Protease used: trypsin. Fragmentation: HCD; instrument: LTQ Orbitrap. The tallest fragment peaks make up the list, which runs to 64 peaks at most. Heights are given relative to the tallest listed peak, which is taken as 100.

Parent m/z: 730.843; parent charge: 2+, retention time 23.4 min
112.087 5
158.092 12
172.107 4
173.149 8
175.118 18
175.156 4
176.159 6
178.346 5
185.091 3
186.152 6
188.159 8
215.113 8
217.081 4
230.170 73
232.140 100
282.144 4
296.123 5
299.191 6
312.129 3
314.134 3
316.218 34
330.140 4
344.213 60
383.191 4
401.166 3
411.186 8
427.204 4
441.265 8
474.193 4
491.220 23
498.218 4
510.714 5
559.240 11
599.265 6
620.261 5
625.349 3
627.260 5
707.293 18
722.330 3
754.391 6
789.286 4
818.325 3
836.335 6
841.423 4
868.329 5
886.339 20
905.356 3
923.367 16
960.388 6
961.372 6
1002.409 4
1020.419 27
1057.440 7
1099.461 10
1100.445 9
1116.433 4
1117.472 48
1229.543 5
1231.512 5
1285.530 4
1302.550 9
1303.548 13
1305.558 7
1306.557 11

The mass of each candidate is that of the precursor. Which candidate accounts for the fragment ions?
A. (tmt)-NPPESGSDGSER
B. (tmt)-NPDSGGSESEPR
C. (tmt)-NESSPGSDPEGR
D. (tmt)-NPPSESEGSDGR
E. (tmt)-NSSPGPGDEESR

Answer: D
Matched b and y ions per candidate: 10 for A, 7 for B, 6 for C, 17 for D and 4 for E.

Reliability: 99%
Fragment matches: 112.087 [imm R-NH3], 158.092 [y1-NH3+], 175.118 [y1+], 185.091 [internal-PS], 215.113 [y2-NH3+], 217.081 [internal-SE], 230.170 [whole tag], 232.140 [y2+], 282.144 [internal-PPS], 296.123 [internal-PSE-H2O], 314.134 [internal-PSE], 316.218 [a1+], 330.140 [y3-NH3+], 344.213 [b1+], 401.166 [internal-PSES], 411.186 [internal-PPSE], 441.265 [b2+], 474.193 [y5-NH3+], 491.220 [y5+], 498.218 [internal-PPSES], 510.714 [y10++], 559.240 [y11++], 620.261 [y6+], 625.349 [b4+], 627.260 [internal-PPSESE], 707.293 [y7+], 722.330 [parent-NH3++], 754.391 [b5+], 818.325 [y8-H2O+], 836.335 [y8+], 841.423 [b6+], 905.356 [y9-H2O+], 923.367 [y9+], 1002.409 [y10-H2O+], 1020.419 [y10+], 1099.461 [y11-H2O+], 1100.445 [y11-NH3+], 1117.472 [y11+], 1229.543 [b10+]